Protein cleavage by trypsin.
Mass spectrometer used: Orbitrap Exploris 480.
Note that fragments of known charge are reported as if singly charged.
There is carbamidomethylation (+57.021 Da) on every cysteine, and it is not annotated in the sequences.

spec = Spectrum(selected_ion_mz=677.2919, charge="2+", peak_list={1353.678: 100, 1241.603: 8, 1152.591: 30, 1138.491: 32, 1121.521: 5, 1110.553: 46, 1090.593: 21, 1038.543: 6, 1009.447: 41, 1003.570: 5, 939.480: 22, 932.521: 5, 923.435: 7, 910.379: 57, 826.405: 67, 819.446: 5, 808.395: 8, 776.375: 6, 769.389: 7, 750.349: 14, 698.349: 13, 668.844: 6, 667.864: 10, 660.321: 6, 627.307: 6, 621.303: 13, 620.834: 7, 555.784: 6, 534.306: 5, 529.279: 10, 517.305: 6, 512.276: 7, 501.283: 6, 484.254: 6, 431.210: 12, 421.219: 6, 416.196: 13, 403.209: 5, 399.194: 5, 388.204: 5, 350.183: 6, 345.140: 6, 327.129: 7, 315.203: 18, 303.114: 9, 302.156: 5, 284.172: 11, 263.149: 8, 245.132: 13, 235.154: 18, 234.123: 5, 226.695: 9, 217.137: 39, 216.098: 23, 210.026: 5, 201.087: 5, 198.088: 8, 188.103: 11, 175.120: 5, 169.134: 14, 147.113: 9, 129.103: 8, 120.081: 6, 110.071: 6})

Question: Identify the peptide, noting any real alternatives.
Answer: NTEVCDELMSR
Estimated probability: 98%

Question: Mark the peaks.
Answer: 175.120 = y1; 188.103 = a2; 198.088 = b2-H2O; 216.098 = b2; 327.129 = b3-H2O; 345.140 = b3; 750.349 = y6; 910.379 = y7; 1009.447 = y8; 1138.491 = y9

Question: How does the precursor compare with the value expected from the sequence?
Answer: The calculated m/z equals 677.2923; accordingly, the error equals -0.6 ppm.

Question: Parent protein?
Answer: 5-aminolevulinate synthase, non-specific, mitochondrial (ALAS1, P13196), residues 540 to 550.

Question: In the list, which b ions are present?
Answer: b2 and b3.

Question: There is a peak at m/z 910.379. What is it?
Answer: The signal at m/z 910.379 is annotated y7: the last 7 residues (CDELMSR), charge 1+.